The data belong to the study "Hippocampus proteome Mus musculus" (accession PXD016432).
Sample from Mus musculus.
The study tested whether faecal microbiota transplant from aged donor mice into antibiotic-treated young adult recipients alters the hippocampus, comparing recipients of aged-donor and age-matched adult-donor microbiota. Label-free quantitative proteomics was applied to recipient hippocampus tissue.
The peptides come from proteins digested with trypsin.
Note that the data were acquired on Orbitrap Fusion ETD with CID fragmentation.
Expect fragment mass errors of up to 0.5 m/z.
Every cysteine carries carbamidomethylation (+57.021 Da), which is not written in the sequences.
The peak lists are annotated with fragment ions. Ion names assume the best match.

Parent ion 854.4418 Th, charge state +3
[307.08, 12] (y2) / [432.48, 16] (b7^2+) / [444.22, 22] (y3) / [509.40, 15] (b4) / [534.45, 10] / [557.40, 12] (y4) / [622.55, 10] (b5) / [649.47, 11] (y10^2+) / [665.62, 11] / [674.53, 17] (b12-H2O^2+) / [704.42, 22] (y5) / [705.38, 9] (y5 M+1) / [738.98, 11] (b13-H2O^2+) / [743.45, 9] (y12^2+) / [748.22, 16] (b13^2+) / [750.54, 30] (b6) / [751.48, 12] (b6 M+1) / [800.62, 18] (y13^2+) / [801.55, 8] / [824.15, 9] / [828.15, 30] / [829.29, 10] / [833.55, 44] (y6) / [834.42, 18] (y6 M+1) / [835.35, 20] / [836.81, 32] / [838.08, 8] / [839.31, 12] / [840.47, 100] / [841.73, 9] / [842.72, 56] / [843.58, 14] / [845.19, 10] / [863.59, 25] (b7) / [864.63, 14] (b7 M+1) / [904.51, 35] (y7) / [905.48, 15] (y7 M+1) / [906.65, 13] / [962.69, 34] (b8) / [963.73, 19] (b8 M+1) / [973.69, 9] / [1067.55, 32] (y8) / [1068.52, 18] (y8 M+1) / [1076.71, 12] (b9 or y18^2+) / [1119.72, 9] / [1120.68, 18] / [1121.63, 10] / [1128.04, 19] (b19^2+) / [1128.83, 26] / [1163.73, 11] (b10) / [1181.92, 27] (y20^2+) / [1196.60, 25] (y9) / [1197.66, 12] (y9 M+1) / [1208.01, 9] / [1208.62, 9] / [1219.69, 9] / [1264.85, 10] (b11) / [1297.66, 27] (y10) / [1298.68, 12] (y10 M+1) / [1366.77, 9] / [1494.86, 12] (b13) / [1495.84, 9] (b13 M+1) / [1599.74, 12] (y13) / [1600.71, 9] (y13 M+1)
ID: [Carbamyl]-RPLVLQLVNSTTEYAEFLHCK
Certainty: 0.75